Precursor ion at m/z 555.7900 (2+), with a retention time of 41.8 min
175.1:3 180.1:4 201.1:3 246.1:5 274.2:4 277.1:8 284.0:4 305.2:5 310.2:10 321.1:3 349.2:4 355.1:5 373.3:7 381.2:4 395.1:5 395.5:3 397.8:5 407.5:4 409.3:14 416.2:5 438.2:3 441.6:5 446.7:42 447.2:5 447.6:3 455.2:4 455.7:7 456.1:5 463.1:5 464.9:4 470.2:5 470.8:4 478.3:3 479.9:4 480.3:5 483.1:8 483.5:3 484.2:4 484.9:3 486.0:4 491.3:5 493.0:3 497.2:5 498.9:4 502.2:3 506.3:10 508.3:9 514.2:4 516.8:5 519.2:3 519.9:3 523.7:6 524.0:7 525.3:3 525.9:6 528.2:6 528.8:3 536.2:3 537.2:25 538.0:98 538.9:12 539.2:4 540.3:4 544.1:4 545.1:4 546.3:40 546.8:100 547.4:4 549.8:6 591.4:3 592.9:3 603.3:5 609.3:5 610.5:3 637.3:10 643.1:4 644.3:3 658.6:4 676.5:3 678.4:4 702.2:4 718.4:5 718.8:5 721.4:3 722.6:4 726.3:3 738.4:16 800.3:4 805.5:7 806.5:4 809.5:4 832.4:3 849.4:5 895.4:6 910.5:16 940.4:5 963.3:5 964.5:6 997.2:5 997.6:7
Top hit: ISTATEVYAR, probability 99%
Mass error: -5.6 ppm; Share of listed intensity explained: 32%; Bonds covered: 9 of 9; Protein: Uncharacterized protein (AB1Y20_007890, A0AB34IUS2); Neutral mass: 1109.565 Da; Stretches of unproven order: none
What each peak is: 546.8 [p-H2O(2+)] | 446.7 [y8-H2O(2+)] | 910.5 [y8] | 738.4 [y6] | 409.3 [y3] | 637.3 [y5] | 310.2 [y5-H2O(2+)] | 508.3 [y4] | 373.3 [b4] | 997.6 [y9] | 246.1 [y2] | 603.3 [b6] | 809.5 [y7] | 175.1 [y1] | 721.4 [y6-NH3] | 201.1 [b2]

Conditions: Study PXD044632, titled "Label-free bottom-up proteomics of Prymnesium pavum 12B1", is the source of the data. Organism(s): Prymnesium parvum. Experimental condition: strain: 12B1; material: lyophilized cell pellet; extract: tryptic peptides (urea/SDS lysate). The protease used was trypsin. Note that the data were acquired on Orbitrap Fusion with CID fragmentation. Low-resolution MS/MS; allow 0.5 m/z on fragment masses.